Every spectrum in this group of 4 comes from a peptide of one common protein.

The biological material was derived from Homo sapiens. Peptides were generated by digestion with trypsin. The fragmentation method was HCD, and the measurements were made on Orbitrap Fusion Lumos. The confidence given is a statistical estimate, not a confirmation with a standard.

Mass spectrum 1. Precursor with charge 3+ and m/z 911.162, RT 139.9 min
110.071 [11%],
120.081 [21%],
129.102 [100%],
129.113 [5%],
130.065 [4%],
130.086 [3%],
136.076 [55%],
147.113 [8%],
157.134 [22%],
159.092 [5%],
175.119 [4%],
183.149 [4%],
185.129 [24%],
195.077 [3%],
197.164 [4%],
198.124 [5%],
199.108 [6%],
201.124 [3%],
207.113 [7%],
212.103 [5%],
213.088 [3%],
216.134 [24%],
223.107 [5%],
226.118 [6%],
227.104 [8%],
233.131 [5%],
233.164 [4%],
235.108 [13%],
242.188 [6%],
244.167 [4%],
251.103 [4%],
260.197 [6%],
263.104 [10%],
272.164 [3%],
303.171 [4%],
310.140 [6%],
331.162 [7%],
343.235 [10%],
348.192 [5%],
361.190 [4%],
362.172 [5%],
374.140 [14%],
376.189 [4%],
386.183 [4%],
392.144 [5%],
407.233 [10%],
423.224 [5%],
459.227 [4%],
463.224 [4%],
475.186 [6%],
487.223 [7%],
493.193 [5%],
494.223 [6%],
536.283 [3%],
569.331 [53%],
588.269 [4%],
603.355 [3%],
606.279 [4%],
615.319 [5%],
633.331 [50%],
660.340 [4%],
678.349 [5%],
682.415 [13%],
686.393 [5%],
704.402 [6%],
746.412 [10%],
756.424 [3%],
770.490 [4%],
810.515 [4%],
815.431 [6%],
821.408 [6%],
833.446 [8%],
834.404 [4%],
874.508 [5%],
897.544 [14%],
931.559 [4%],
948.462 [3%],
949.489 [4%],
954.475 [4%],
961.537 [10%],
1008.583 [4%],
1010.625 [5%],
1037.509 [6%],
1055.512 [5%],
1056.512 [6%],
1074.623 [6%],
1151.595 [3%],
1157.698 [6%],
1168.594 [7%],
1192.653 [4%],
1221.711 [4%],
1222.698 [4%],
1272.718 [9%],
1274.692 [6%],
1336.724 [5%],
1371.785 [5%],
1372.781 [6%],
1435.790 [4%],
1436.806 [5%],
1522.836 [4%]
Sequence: IAYSKDFETLKVDFLSKLPEM[Oxidation]LK
Probability: 99%
Annotated peaks:
147.11,y1 +K
260.20,y2 +L
407.23,y3 +M[Oxidation]
536.28,y4 +E
633.33,y5 +P
746.41,y6 +L
874.51,y7 +K
961.54,y8 +S
1074.62,y9 +L
1336.72,y11 +DF
1435.79,y12 +V
1192.65,y20^2+
185.13,b2 +IA
348.19,b3 +Y
678.35,b6 +SKD
1055.51,b9 +FET
1168.59,b10 +L
129.10,y1-H2O
130.09,y1-NH3
242.19,y2-H2O
343.24,y3-CH4SO
569.33,y5-CH4SO
615.32,y5-H2O
682.42,y6-CH4SO
810.52,y7-CH4SO
897.54,y8-CH4SO
1010.63,y9-CH4SO
1157.70,y10-CH4SO
1272.72,y11-CH4SO
1371.79,y12-CH4SO
660.34,b6-H2O
331.16,b6-NH3^2+
1037.51,b9-H2O
157.13,a2
362.17,internal VDF
374.14,internal PEM[Oxidation]
376.19,internal DFL
392.14,internal DFE
487.22,internal LPEM[Oxidation]
493.19,internal DFET
494.22,internal YSKD
120.08,Imm-F
136.08,Imm-Y
1056.51,b9 13C
1372.78,y12-CH4SO 13C

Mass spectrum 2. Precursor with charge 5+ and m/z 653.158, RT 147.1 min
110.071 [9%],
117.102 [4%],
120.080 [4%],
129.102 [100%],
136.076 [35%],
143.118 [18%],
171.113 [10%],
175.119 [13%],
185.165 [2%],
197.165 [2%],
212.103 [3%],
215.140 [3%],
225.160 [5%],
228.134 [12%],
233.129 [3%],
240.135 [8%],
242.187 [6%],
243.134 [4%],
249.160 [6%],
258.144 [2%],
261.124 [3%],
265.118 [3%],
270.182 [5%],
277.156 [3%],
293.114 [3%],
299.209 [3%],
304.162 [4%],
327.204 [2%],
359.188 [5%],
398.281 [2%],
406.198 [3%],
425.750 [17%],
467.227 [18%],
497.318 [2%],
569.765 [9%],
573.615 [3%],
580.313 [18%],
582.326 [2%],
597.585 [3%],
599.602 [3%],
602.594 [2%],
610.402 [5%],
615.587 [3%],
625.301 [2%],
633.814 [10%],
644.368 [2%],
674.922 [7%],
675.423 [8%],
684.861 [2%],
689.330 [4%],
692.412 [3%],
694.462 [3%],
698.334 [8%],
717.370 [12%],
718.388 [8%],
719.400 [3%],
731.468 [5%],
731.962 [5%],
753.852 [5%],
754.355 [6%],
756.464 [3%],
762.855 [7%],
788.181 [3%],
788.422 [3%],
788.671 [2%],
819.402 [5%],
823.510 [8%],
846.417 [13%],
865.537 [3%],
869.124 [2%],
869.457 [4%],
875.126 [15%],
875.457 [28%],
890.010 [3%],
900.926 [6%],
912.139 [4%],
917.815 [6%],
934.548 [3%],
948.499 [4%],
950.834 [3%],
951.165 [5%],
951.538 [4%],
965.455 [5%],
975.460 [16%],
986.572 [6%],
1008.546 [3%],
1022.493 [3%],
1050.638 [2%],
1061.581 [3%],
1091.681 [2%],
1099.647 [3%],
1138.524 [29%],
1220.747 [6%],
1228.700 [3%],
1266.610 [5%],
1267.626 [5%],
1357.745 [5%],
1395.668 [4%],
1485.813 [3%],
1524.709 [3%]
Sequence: IKGLVQPTRLLLEYLEEKYEEHLYER
Probability: 99%
Annotated peaks:
175.12,y1 +R
304.16,y2 +E
467.23,y3 +Y
580.31,y4 +L
717.37,y5 +H
359.19,y5^2+
846.42,y6 +E
975.46,y7 +E
1138.52,y8 +Y
569.77,y8^2+
1266.61,y9 +K
633.81,y9^2+
1395.67,y10 +E
698.33,y10^2+
1524.71,y11 +E
762.86,y11^2+
819.40,y12^2+ +L
900.93,y13^2+ +Y
965.46,y14^2+ +E
875.13,y20^3+
917.82,y21^3+ +Q
950.83,y22^3+ +V
242.19,b2 +IK
299.21,b3 +G
497.32,b9^2+
610.40,b11^2+ +LL
731.47,b13^2+ +LE
625.30,y9-NH3^2+
689.33,y10-H2O^2+
753.85,y11-H2O^2+
225.16,b2-NH3
143.12,internal GL-CO
171.11,internal GL
215.14,internal LE-CO
228.13,internal VQ
240.14,internal EK-H2O
243.13,internal LE
249.16,internal YL-CO
258.14,internal EK
265.12,internal EY-CO
270.18,internal GLV
277.16,internal YL
293.11,internal EY
398.28,internal KGLV
406.20,internal LEY
694.46,internal PTRLLL
110.07,Imm-H
136.08,Imm-Y
754.36,y11-H2O^2+ 13C
875.46,y20^3+ 13C
951.17,y22^3+ 13C

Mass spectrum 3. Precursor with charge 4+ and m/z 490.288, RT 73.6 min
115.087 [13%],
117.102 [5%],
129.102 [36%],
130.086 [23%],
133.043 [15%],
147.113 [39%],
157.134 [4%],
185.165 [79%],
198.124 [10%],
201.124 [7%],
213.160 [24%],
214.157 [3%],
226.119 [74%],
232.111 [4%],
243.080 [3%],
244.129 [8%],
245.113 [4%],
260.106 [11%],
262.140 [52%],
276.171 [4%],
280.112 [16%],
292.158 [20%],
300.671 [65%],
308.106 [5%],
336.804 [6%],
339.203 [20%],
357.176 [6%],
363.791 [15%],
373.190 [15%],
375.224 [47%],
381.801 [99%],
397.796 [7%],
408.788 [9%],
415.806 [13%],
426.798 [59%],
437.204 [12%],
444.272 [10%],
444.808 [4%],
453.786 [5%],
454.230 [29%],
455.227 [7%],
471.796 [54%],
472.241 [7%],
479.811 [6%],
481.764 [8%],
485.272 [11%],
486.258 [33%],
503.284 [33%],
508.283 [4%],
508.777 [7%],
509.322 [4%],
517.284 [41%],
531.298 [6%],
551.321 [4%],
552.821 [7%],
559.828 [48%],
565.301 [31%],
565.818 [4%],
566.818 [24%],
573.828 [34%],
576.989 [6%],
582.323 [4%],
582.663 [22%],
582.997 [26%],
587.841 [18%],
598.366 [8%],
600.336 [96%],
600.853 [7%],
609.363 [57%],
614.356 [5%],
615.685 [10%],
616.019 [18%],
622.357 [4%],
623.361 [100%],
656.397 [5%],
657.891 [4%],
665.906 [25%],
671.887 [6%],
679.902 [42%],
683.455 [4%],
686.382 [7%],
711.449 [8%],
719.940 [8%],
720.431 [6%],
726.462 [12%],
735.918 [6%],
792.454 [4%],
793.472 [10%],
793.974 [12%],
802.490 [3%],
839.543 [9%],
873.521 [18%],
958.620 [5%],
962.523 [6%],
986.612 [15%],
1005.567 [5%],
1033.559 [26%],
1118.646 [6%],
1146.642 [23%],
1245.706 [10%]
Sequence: LVC[Carbamidomethyl]FKKRIEAIPQIDK
Probability: 99%
Annotated peaks:
147.11,y1 +K
262.14,y2 +D
375.22,y3 +I
503.28,y4 +Q
600.34,y5 +P
300.67,y5^2+
719.94,y12^2+
793.47,y13^2+ +F
582.66,y14^3+ +C[Carbamidomethyl]
615.69,y15^3+ +V
213.16,b2 +LV
373.19,b3 +C[Carbamidomethyl]
587.84,b9^2+
1245.71,b10 +A
623.36,b10^2+
679.90,b11^2+ +I
792.45,b13^2+ +PQ
129.10,y1-H2O
130.09,y1-NH3
244.13,y2-H2O
245.11,y2-NH3
485.27,y4-H2O
486.26,y4-NH3
582.32,y5-H2O
292.16,y5-NH3^2+
614.36,b10-H2O^2+
185.17,a2
198.12,internal PQ-CO
226.12,internal PQ
232.11,internal VC[Carbamidomethyl]-CO
260.11,internal VC[Carbamidomethyl]
276.17,internal FK
280.11,internal C[Carbamidomethyl]F-CO
308.11,internal C[Carbamidomethyl]F
339.20,internal IPQ
357.18,internal QID
454.23,internal PQID
133.04,Imm-C(cam)
583.00,y14^3+ 13C
616.02,y15^3+ 13C
793.97,y13^2+ 13C

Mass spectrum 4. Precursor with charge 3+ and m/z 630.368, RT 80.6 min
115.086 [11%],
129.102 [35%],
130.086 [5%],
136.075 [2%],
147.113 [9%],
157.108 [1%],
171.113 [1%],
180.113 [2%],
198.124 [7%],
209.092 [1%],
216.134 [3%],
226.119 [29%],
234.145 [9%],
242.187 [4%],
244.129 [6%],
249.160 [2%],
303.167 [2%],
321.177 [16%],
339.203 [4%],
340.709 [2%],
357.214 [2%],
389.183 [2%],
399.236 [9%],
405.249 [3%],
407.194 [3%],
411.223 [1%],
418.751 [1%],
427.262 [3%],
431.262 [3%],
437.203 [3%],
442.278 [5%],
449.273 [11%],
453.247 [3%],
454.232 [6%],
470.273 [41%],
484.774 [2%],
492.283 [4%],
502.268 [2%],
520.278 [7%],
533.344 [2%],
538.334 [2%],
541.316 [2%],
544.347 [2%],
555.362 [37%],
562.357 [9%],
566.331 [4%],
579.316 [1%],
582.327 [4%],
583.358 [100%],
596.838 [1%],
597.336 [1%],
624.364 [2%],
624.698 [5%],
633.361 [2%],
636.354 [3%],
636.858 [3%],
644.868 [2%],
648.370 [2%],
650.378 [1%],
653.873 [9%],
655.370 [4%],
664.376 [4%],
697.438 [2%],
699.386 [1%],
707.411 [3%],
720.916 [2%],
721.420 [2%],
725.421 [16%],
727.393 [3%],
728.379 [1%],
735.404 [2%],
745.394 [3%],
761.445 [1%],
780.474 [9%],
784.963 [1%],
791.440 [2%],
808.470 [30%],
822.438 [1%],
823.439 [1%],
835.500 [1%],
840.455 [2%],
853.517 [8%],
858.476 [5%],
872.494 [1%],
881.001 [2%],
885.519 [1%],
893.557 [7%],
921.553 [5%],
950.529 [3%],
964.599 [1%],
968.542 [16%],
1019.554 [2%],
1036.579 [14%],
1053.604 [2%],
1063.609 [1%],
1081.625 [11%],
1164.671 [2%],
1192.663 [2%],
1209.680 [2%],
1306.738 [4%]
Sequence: RIEAIPQIDKYLKSSK
Probability: 99%
Annotated peaks:
147.11,y1 +K
234.15,y2 +S
321.18,y3 +S
449.27,y4 +K
562.36,y5 +L
725.42,y6 +Y
853.52,y7 +K
427.26,y7^2+
968.54,y8 +D
484.77,y8^2+
1081.63,y9 +I
541.32,y9^2+
1209.68,y10 +Q
1306.74,y11 +P
653.87,y11^2+
399.24,b3 +RIE
470.27,b4 +A
583.36,b5 +I
340.71,b6^2+ +P
808.47,b7 +Q
921.55,b8 +I
1036.58,b9 +D
1164.67,b10 +K
664.38,b11^2+ +Y
720.92,b12^2+ +L
784.96,b13^2+ +K
129.10,y1-H2O
130.09,y1-NH3
216.13,y2-H2O
303.17,y3-H2O
431.26,y4-H2O
544.35,y5-H2O
707.41,y6-H2O
835.50,y7-H2O
418.75,y7-NH3^2+
950.53,y8-H2O
1063.61,y9-H2O
1192.66,y10-NH3
596.84,y10-NH3^2+
644.87,y11-H2O^2+
858.48,y15-NH3^2+
453.25,b4-NH3
566.33,b5-NH3
791.44,b7-NH3
1019.55,b9-NH3
655.37,b11-H2O^2+
442.28,a4
555.36,a5
780.47,a7
893.56,a8
624.36,parent-H2O^3+
624.70,parent-NH3^3+
198.12,internal PQ-CO
226.12,internal PQ
242.19,internal LK
244.13,internal DK
339.20,internal IPQ
357.21,internal IDK
405.25,internal KYL
407.19,internal DKY
411.22,internal EAIP
454.23,internal PQID
492.28,internal YLKS
520.28,internal IDKY
533.34,internal KYLK
582.33,internal PQIDK
745.39,internal PQIDKY
136.08,Imm-Y
597.34,y10-NH3^2+ 13C
721.42,b12^2+ 13C

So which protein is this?
Glutathione S-transferase class-mu 26 kDa isozyme (P08515, Schistosoma japonicum).

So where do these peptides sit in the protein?
IKGLVQPTRLLLEYLEEKYEEHLYER (10-35), IAYSKDFETLKVDFLSKLPEMLK (109-131), LVCFKKRIEAIPQIDK (176-191), RIEAIPQIDKYLKSSK (182-197).

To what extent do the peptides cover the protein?
Sequence coverage: 71/218 residues, 33%.